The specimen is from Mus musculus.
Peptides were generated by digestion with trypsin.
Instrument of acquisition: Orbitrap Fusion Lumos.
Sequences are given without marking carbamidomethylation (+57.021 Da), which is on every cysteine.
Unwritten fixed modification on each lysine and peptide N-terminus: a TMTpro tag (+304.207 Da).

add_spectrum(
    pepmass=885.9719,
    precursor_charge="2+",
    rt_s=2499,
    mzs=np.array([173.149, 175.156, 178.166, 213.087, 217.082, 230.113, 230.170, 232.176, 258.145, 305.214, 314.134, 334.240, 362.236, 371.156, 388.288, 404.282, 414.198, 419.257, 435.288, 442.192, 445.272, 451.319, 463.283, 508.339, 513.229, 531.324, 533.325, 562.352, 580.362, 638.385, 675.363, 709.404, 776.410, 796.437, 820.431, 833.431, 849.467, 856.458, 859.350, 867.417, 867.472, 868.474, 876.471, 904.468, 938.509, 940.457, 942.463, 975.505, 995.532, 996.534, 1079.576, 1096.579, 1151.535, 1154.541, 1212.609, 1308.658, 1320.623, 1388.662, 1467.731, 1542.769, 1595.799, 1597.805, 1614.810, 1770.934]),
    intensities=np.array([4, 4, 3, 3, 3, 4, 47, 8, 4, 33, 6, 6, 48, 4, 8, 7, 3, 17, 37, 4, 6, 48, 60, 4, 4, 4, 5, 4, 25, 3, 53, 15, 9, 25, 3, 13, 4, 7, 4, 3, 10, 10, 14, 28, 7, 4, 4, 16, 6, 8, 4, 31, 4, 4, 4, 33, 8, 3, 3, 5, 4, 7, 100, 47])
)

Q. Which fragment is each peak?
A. y1 +K at 451.319 | y2 +E at 580.362 | y3 +E at 709.404 | y4 +S at 796.437 | y5 +A at 867.472 | y6 +A at 938.509 | y7 +G at 995.532 | y8 +T at 1096.579 | y10 +PD at 1308.658 | b1 +G at 362.236 | b2 +T at 463.283 | b4 +PD at 675.363 | b5 +T at 776.410 | b6 +G at 833.431 | b7 +A at 904.468 | b8 +A at 975.505 | b11 +SEE at 1320.623 | y2-H2O at 562.352 | y5-H2O at 849.467 | b2-H2O at 445.272 | a1 at 334.240 | a2 at 435.288 | a7 at 876.471 | precursor at 1770.934 | internal-PD at 213.087 | internal-DT at 217.082 | internal-TGA at 230.113 | internal-TPD at 314.134 | internal-PDTG at 371.156 | internal-PDTGA at 442.192 | internal-PDTGAA at 513.229 | whole tag at 305.214 | y5 M+1 at 868.474 | y7 M+1 at 996.534

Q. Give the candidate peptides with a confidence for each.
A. GTPDTGAASEEK 99%

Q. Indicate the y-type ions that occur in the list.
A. y1, y2, y3, y4, y5, y6, y7, y8 and y10.